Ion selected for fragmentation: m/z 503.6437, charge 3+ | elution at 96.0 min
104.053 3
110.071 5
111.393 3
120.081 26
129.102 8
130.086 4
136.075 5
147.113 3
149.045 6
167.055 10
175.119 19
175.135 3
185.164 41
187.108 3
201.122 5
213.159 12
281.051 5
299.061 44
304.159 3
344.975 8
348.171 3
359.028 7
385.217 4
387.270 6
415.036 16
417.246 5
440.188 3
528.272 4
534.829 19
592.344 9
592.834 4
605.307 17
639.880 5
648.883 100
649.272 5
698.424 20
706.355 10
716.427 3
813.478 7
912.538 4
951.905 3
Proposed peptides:
#1 LVIDRVPSLEIVR - 99%
PTMs: none | Chemical formula: C68H121N19O19 | Theoretical neutral mass: 1507.9086 Da | Error: +0.4 ppm | Share of listed intensity explained: 54% | Bonds covered: 9 of 12 | Protein's organism: Bacillus atrophaeus | Observed mass: 1507.909 Da | Residues whose order the peaks leave open: S8-E10, I11-V12
Fragment annotation: y1 175.119; a2 185.164; int SL 201.122; b2 213.159; int IDR 385.217; y3 387.270; y9++ 534.829; y10++ 592.344; y11-H2O++ 639.880; y11++ 648.883; y12++ 698.424; y6 716.427; y7 813.478; y8 912.538

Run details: Sample organism: Bacillus atrophaeus ATCC 9372. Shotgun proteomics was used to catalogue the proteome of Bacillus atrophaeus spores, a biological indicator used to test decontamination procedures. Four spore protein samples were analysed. The sample: strain: ATCC 9372; material: spores; extract: SDS-PAGE single band, trypsin digest. The proteins underwent trypsin digestion. Instrument | Q Exactive HF.